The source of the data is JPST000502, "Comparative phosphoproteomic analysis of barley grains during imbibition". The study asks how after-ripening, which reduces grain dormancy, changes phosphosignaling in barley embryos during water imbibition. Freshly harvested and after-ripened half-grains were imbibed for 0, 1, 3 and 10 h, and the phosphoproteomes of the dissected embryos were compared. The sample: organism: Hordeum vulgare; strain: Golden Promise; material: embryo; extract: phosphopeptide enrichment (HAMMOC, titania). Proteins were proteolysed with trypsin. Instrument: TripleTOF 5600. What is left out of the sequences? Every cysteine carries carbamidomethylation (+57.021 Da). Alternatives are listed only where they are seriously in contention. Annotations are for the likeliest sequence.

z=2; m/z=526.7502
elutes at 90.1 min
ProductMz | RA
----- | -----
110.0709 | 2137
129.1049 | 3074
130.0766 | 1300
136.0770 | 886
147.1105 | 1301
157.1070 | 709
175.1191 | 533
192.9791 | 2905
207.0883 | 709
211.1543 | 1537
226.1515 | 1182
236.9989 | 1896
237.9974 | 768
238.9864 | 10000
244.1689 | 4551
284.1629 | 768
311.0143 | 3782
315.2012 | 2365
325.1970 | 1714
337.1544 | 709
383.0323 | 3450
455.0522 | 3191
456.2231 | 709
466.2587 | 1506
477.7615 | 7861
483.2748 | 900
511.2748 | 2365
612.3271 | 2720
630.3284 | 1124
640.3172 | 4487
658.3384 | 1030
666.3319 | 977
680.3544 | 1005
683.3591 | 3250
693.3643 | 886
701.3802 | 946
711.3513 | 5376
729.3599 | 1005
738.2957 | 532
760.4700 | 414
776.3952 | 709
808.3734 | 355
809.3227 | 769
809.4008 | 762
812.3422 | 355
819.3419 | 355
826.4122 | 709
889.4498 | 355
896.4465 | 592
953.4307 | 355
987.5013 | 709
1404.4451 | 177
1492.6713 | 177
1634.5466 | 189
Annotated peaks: y1+ 147.11; y2+ 244.17; y3+ 315.20; b3-H3PO4+ 325.20; precursor-H3PO4++ 477.76; b4-H3PO4+ 511.27; y5+ 630.33; b5-H3PO4+ 640.32; b6-H3PO4+ 711.35; b5+ 738.30; b6+ 809.32
Proposed peptide: RVS[+79.9663]WEAPK (prob. 0.99)
Modified residues: phosphorylation on S3
Elemental formula: C44H70N13O15P
Calculated mass: 1051.4852 Da
Precursor neutral mass: 1051.486 Da
Order not fixed by the main ion series: R1-S3, W4-E5